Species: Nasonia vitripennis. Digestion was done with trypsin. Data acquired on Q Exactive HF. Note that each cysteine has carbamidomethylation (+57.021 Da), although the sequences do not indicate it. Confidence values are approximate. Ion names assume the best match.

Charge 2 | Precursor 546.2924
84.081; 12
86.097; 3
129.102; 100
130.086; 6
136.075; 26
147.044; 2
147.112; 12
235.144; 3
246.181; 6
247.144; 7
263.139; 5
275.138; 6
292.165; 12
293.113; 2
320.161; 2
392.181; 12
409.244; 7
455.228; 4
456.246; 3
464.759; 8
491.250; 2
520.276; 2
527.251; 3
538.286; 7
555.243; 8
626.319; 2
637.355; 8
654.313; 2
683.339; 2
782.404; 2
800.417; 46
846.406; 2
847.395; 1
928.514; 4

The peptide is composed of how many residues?
It has 8 residues.

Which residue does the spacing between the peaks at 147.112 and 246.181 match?
The spacing of 99.069 matches valine (V), whose residue mass is 99.068.

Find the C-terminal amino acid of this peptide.
Lysine (K)

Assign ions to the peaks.
84.081 = immonium K-NH3 | 129.102 = y1-H2O+ | 130.086 = y1-NH3+ | 136.075 = immonium Y | 147.112 = y1+ | 235.144 = int(YV-CO) | 246.181 = y2+ | 263.139 = int(YV) | 275.138 = b2-NH3+ | 292.165 = b2+ | 293.113 = int(EY) | 392.181 = int(YVE) | 409.244 = y3+ | 455.228 = b3+ | 456.246 = y7-NH3++ | 464.759 = y7++ | 491.250 = int(VEYV) | 520.276 = y4-H2O+ | 538.286 = y4+ | 555.243 = int(YVEY) | 637.355 = y5+ | 683.339 = b5+ | 782.404 = y6-H2O+ | 800.417 = y6+ | 846.406 = b6+ | 928.514 = y7+

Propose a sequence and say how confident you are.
{"YKYVEYVK": "99%"}